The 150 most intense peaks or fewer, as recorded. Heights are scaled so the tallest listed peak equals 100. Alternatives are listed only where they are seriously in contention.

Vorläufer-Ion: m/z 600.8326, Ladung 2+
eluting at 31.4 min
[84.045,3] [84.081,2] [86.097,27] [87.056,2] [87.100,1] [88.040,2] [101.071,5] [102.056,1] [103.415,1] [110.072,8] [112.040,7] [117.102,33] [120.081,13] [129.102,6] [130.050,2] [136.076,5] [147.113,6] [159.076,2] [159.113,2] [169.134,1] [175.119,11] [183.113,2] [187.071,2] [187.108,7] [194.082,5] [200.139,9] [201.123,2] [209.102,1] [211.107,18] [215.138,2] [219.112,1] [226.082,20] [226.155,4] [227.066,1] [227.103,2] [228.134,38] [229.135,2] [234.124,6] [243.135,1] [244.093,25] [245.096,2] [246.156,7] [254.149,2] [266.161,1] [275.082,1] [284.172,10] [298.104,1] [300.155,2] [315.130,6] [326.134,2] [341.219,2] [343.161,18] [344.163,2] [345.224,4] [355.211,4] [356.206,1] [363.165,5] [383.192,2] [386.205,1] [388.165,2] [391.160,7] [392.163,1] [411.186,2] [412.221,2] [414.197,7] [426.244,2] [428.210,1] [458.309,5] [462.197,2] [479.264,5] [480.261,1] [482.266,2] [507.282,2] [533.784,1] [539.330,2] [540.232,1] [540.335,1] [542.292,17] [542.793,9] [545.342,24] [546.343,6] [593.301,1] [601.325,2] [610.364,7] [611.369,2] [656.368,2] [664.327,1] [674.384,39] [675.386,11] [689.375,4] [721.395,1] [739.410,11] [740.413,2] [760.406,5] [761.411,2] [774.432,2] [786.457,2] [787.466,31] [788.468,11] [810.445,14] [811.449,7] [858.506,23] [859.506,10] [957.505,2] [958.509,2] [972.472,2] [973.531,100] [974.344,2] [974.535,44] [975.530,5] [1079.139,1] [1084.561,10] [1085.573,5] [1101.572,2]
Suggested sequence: VQDALESLVAR
Confidence in the match: very high, 99%
Runners-up: none in contention
Mods: none
Precursor error: -0.3 ppm
Explained intensity: 67%
From protein: Ubiquitin carboxyl-terminal hydrolase 10 (USP10, Q14694)
Neutral mass: 1199.651 Da
Marked peaks: 84.045 (imm(E-H2O)) | 86.097 (imm(L/I)) | 87.100 (imm(L/I) 13C) | 88.040 (imm(D)) | 101.071 (imm(Q)) | 102.056 (imm(E)) | 159.076 (int DA-CO) | 175.119 (y1) | 183.113 (int SL-H2O) | 187.071 (int DA) | 200.139 (a2) | 201.123 (int SL) | 211.107 (b2-NH3) | 215.138 (int LE-CO) | 228.134 (b2) | 229.135 (b2 13C) | 243.135 (int LE) | 244.093 (int QD) | 245.096 (int QD 13C) | 246.156 (y2) | 300.155 (int DAL) | 315.130 (int QDA) | 326.134 (b3-NH3) | 343.161 (b3) | 344.163 (b3 13C) | 345.224 (y3) | 386.205 (a4) | 414.197 (b4) | 428.210 (int QDAL) | 458.309 (y4) | 542.292 (y10-H2O^2+) | 542.793 (y10-H2O^2+ 13C) | 545.342 (y5) | 546.343 (y5 13C) | 656.368 (y6-H2O) | 674.384 (y6) | 675.386 (y6 13C) | 787.466 (y7) | 788.468 (y7 13C) | 858.506 (y8) | 859.506 (y8 13C) | 973.531 (y9) | 974.535 (y9 13C) | 975.530 (y9 13C2) | 1084.561 (y10-NH3) | 1085.573 (y10-NH3 13C)

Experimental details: The sample analysed here came from Homo sapiens. Sample details: run type: fraction series; strain: Hep3B; material: cells; health: hepatocellular carcinoma; method: Q Exactive, data-dependent LC-MS/MS; fraction: fraction 7. Fragmentation method: HCD.